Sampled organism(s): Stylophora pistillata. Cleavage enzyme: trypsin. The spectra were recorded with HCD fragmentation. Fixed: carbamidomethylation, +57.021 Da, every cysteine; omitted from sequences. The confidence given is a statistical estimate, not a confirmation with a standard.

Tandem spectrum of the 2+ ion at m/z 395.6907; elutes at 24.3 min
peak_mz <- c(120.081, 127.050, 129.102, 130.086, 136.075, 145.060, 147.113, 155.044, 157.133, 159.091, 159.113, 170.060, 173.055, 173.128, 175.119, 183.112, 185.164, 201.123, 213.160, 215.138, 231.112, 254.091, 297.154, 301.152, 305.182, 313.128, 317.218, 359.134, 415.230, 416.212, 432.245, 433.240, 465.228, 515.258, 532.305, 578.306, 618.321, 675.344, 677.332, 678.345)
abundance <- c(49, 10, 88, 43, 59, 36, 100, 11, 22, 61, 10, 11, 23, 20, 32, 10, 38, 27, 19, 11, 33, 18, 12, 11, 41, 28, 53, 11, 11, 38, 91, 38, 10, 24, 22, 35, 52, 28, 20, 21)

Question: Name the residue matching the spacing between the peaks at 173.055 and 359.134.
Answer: A residue mass of 186.079, that of tryptophan (W), matches the observed gap of 186.079.

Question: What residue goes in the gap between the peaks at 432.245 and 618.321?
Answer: Gap 186.076: tryptophan (W), residue mass 186.079.

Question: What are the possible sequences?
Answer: DGWDGIK - 0.99

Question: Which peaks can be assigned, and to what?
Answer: 129.10 y(1)-H2O, 130.09 y(1)-NH3, 145.06 a(2), 147.11 y(1), 155.04 b(2)-H2O, 159.09 immonium W, 173.06 b(2), 301.15 y(5)-NH3++, 317.22 y(3), 359.13 b(3), 432.25 y(4), 618.32 y(5), 675.34 y(6)

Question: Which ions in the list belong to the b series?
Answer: b2 and b3.

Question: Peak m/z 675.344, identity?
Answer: For m/z 675.344, the assignment is y(6): the last 6 residues (GWDGIK), charge 1+.

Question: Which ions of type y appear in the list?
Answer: y1, y3, y4, y5 and y6.

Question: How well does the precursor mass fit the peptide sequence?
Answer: Taking 395.6901 as the calculated m/z, the error equals +1.4 ppm.